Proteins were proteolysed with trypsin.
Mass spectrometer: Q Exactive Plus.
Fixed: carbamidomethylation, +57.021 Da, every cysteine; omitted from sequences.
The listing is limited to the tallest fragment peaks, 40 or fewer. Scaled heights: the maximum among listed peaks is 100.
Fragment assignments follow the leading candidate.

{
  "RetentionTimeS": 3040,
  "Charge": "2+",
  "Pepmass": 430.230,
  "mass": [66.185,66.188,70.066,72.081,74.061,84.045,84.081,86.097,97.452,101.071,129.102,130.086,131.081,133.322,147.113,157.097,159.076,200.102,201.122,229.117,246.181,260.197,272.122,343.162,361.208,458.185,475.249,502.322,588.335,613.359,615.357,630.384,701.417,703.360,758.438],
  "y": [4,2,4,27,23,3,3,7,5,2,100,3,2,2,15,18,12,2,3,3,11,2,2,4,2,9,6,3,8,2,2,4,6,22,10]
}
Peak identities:
m/z 147.11: y(1) +K
m/z 246.18: y(2) +V
m/z 361.21: y(3) +D
m/z 475.25: y(4) +N
m/z 588.34: y(5) +L
m/z 703.36: y(6) +D
m/z 157.10: b(2) +GV
m/z 272.12: b(3) +D
m/z 130.09: y(1)-NH3
m/z 129.10: a(2)
m/z 201.12: internal-DL-CO
m/z 229.12: internal-DL
m/z 343.16: internal-DLN
m/z 458.19: internal-DLND
m/z 72.08: imm. V
m/z 84.08: imm. K-NH3
m/z 86.10: imm. L/I
Matches:
1. GVDLNDVK [0.99]
Molecular formula: C36H62N10O14
Cleavages seen: 6 of 7
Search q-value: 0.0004
Observed mass: 858.445 Da
Likely co-fragmented peptide: TGAQELLK (2+, m/z 430.25): b(2) 159.08, y(2) 260.20, y(4) 502.32, y(5) 630.38, y(6) 701.42, y(7) 758.44